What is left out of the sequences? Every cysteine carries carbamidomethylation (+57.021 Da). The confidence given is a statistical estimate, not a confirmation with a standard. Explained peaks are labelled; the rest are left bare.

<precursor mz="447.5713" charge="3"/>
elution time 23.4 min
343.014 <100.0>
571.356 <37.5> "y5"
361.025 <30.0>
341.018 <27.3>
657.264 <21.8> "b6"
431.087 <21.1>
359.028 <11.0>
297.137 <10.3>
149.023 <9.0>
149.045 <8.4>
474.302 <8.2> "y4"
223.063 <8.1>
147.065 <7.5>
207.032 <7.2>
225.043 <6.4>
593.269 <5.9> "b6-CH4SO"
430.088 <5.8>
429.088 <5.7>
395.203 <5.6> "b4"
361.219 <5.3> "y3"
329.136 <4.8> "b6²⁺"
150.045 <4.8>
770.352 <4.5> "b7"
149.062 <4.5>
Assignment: HGSLM[Oxidation]DLPLSVR (prob. 90%)
Modifications: oxidation on M5
Elemental formula: C57H97N17O18S
Monoisotopic mass: 1339.6918 Da
Explained intensity: 26%
Bond coverage: 5 of 11
Measured neutral mass: 1339.692 Da

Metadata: Sample details: material: biological traces on historical clothing; extract: SDS-PAGE single band, trypsin digest. Enzyme used for proteolysis: trypsin. Instrument: Orbitrap Astral.